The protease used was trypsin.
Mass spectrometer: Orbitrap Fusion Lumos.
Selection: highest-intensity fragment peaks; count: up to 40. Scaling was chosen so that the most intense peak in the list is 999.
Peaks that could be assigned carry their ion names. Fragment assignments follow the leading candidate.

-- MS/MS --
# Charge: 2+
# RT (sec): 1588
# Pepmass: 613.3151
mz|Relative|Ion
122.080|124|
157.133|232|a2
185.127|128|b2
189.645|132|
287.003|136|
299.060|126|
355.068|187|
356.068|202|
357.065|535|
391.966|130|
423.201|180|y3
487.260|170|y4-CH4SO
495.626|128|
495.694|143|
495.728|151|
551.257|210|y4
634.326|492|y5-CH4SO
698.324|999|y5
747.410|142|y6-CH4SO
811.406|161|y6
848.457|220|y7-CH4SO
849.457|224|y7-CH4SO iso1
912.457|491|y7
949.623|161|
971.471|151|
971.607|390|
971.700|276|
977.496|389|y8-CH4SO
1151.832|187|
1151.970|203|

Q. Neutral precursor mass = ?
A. The neutral mass is 1224.616 Da, from (m/z − 1.00728) × 2.

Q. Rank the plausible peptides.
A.
#1 ALETIFQTM[+15.9949]R (firm)

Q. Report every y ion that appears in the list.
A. y3, y4, y5, y6 and y7.

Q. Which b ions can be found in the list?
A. b2.

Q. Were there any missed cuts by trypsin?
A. There are none.

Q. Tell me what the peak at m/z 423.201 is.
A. The identity of the m/z 423.201 peak is y3: the last 3 residues (TMR), charge 1+.